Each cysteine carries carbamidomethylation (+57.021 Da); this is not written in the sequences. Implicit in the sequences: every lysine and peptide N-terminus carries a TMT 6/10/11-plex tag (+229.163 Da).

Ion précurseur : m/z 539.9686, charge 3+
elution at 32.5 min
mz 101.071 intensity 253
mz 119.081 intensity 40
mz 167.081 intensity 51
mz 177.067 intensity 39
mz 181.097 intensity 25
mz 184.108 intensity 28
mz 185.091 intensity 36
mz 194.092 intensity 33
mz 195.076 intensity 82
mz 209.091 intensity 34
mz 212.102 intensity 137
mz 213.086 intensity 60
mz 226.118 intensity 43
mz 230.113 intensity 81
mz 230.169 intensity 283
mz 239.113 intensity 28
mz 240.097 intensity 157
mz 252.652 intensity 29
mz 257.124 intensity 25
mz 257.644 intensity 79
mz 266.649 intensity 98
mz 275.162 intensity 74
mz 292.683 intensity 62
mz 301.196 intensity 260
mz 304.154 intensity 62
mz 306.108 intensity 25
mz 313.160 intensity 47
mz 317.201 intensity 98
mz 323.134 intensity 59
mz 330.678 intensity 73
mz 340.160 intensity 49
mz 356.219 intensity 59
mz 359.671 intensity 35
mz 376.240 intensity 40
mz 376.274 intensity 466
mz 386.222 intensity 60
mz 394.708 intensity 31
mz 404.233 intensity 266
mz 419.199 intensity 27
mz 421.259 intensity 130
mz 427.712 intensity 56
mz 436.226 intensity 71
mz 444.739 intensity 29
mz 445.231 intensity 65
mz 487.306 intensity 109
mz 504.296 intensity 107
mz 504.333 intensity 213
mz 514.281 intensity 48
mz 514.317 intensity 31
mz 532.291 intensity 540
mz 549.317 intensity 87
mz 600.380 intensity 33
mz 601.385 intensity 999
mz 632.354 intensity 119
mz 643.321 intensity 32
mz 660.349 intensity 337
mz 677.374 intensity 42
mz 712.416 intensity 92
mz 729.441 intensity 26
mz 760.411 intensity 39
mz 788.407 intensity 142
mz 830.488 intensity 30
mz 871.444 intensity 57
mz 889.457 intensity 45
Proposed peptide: SSQQQTQPQK (very high, 99%)
Theoretical neutral mass: 1616.8888 Da
Bond coverage: 9 of 9
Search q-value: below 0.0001
Stretches of unproven order: none
Fragment annotation: y3 at 601.385, b3 at 532.291, y1 at 376.274, b4 at 660.349, tag ion at 230.169, b2 at 404.233, y3++ at 301.196, Q immonium at 101.071, y2 at 504.333, b5 at 788.407, int. QT-H2O at 212.102, a4 at 632.354, y2-NH3 at 487.306, a3 at 504.296, b1 at 317.201, y4-NH3 at 712.416, int. QT at 230.113, y3-NH3++ at 292.683, b2-H2O at 386.222, b6-H2O at 871.444, b3-H2O at 514.281, b6 at 889.457, int. QP at 226.118, a2 at 376.240, a5 at 760.411, b4-NH3 at 643.321, y5 at 830.488, y4 at 729.441, int. QQ at 257.124

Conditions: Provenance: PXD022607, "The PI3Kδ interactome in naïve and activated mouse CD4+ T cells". The biological material was derived from Mus musculus. The peptides result from digestion with trypsin. Spectra from Q Exactive Plus, fragmentation method HCD.